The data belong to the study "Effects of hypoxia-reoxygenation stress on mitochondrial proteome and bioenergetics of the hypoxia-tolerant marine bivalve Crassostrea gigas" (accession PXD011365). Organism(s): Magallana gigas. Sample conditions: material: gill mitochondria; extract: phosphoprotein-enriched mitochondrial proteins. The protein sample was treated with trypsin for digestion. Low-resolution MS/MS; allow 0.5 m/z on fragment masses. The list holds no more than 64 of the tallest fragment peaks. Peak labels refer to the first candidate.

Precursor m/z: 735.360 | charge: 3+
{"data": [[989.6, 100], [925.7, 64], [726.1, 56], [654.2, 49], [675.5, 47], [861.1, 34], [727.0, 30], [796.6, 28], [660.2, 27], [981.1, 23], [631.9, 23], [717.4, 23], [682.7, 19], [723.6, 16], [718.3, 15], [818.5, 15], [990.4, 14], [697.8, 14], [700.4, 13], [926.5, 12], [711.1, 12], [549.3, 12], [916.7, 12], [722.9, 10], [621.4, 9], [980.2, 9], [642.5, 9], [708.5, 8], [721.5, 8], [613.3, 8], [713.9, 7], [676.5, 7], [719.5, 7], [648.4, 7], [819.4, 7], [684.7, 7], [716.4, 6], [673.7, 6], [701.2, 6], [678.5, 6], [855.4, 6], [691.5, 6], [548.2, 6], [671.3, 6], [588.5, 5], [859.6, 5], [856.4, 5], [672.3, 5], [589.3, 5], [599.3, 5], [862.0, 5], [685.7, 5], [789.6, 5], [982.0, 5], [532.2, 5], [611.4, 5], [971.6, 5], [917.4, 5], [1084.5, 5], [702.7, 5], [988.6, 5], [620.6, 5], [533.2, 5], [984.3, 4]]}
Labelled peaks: 588.5: y11++ | 613.3: b5 | 631.9: y12++ | 660.2: y18+++ | 675.5: y13++ | 697.8: y19+++ | 721.5: y7 | 722.9: y14-H2O++ | 796.6: y15++ | 818.5: y8 | 819.4: y8 13C | 855.4: b7 | 861.1: y16++ | 916.7: y17-H2O++ | 925.7: y17++ | 980.2: b18++ | 989.6: y18++
Assignment: LLQEEELSSNDKPSTSEAAR 99%
Formula: C90H150N26O38
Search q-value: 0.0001
Precursor neutral mass: 2203.058 Da
Order not fixed by the main ion series: E6-L7, N10-K12, S14-A18, A19-R20